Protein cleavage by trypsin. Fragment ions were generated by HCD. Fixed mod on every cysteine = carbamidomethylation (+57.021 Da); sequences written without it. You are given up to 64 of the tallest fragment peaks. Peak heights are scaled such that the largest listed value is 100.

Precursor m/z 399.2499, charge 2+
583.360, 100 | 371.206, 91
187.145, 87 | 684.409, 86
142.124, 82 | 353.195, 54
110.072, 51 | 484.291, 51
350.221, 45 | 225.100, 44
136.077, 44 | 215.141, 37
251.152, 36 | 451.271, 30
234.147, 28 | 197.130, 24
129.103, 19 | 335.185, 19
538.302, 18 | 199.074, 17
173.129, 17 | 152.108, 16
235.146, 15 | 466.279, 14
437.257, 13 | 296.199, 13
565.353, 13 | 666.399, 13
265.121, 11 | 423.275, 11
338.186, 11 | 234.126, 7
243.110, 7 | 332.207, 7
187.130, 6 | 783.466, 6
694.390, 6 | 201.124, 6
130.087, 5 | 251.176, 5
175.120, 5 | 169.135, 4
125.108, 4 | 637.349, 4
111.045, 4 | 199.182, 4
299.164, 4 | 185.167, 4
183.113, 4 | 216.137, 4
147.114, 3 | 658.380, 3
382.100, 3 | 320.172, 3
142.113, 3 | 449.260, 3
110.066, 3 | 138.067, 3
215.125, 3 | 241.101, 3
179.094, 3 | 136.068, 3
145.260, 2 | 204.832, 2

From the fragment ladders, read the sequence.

The precursor appears at m/z 399.2499 with charge 2+; its neutral mass is 796.485 Da.

For the y series, read from the C-terminus and start from water plus a proton (19.018):
y1 147.114: +128.096 = K
y2 234.147: +87.033 = S
y3 371.206: +137.059 = H
y4 484.291: +113.085 = L/I
y5 583.360: +99.069 = V
y6 684.409: +101.049 = T
Difference between MH+ and the last y ion: 113.08 = L/I

The match is ITVIHSK (calculated mass 796.481 Da). Note that the steps do not separate L from I.

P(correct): 0.99
Explained peaks: 583.360: y5; 371.206: y3; 187.145: a2; 684.409: y6; 353.195: y3-H2O; 110.072: imm H; 484.291: y4; 350.221: int VIH; 225.100: int HS; 215.141: b2; 251.152: int IH; 451.271: int TVIH; 234.147: y2; 197.130: b2-H2O; 129.103: y1-H2O; 173.129: int TV-CO; 466.279: y4-H2O; 437.257: int VIHS; 296.199: b3-H2O; 565.353: y5-H2O; 666.399: y6-H2O; 338.186: int IHS; 201.124: int TV; 130.087: y1-NH3; 183.113: int TV-H2O; 216.137: y2-H2O; 147.114: y1; 320.172: int IHS-H2O